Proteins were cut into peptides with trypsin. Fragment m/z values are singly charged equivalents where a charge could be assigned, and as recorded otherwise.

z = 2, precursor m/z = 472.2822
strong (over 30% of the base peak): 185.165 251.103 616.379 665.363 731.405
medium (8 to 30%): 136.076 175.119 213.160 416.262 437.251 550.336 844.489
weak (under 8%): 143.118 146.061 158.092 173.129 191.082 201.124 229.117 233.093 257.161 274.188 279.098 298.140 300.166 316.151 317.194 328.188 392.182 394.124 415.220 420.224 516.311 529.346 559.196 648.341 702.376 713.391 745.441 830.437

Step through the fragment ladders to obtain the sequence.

Precursor m/z 472.2822 at 2+ works out to 942.550 Da neutral mass.

Beginning at water plus a proton (19.018), read the y ions from the C-terminus:
y1 175.119: +156.101 = R
y3 317.194: +142.075 = maybe A + A
y4 416.262: +99.068 = V
y5 529.346: +113.084 = L/I
y6 616.379: +87.033 = S
y7 731.405: +115.026 = D
y8 844.489: +113.084 = L/I
Delta (MH+ - last y): 99.07 = V

b ions read from the N-terminal end; the starting point is a proton (1.007):
b2 213.160: +212.153 = a gap that may be L/I + V (this step gives no order)
b3 328.188: +115.028 = D
b4 415.220: +87.032 = S

The steps fix VLDSLV[142.075 Da]R, where a mass stands for residues that they leave open. Read L as L or I.

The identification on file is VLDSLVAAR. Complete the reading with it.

142.075 Da is AA, whose residues add up to 142.074.
Total: 942.550 Da calculated, 942.550 Da from the precursor.

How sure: 99%
Peak assignments: y7 731.405; a2 185.165; y6 616.379; y8 844.489; y4 416.262; y1 175.119; b2 213.160; y5 529.346; y7-H2O 713.391; y3 317.194; int(SL) 201.124; int(LDS) 316.151; b3 328.188; int(LD) 229.117; int(LDS-H2O) 298.140; int(SL-CO) 173.129; b4 415.220; y3-NH3 300.166; y1-NH3 158.092